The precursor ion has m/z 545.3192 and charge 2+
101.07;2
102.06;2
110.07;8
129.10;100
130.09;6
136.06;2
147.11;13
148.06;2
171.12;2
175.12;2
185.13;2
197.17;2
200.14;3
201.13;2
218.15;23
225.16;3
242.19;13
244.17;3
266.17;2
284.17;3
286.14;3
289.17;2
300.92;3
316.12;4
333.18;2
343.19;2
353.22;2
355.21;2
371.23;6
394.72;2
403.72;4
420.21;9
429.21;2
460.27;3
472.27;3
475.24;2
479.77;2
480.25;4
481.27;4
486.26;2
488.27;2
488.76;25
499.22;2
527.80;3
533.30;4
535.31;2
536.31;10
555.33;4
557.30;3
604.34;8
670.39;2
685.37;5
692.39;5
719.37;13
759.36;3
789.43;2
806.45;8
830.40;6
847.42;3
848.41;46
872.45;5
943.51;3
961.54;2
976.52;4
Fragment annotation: 147.11 (y1) | 284.17 (y2) | 355.21 (y3) | 555.33 (y5) | 692.39 (y6) | 460.27 (y8²⁺) | 976.52 (y9) | 488.76 (y9²⁺) | 171.12 (b2) | 535.31 (b5) | 806.45 (b8) | 403.72 (b8²⁺) | 943.51 (b9) | 472.27 (b9²⁺) | 129.10 (y1-H2O) | 130.09 (y1-NH3) | 266.17 (y2-H2O) | 479.77 (y9-H2O²⁺) | 480.25 (y9-NH3²⁺) | 604.34 (b6-H2O) | 789.43 (b8-NH3) | 394.72 (b8-H2O²⁺) | 536.31 (parent-H2O²⁺) | 110.07 (imm. H)
Candidates, best first:
1. LGINHSLAHK - 80%
2. LGINHSIAHK - 20%

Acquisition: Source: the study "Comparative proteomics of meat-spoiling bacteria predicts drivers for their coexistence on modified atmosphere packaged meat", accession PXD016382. Conditions of this sample: material: bacterial cells; medium: meat simulation medium; time: exponential growth phase. Protein digestion was performed with trypsin. Note that the data were acquired on Q Exactive HF-X with HCD fragmentation.